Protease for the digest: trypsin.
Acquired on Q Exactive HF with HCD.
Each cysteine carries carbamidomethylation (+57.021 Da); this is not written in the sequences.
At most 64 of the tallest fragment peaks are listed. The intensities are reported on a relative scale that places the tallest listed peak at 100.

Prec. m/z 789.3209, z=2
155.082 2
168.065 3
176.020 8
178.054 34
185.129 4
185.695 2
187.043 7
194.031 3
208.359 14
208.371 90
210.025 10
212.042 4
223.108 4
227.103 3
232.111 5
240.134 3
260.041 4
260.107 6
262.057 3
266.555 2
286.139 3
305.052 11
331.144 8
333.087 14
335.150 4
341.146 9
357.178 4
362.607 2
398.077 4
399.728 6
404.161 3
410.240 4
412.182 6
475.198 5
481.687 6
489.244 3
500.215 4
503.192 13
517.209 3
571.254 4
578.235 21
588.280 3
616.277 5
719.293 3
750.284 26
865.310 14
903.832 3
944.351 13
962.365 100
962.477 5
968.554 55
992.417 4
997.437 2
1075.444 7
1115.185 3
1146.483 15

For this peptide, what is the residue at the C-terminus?
R (arginine).

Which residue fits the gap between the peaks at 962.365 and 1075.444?
The spacing comes out at 113.079. That corresponds to leucine or isoleucine (L/I), residue mass 113.084.

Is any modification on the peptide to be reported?
Yes. On the peptide: deamidation on N8.

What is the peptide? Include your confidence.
{"GDCVALPN(deam)GDGGECR": "very high, 99%"}

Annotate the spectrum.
{"int(CVA)": 331.14, "b3": 333.09, "y2": 335.15, "a5": 475.20, "y9^2+": 481.69, "b5": 503.19, "y5": 578.24, "a6": 588.28, "b6": 616.28, "y7": 750.28, "y8": 865.31, "y9-H2O": 944.35, "y9": 962.37, "y10": 1075.44, "y11": 1146.48}

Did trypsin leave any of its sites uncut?
None present.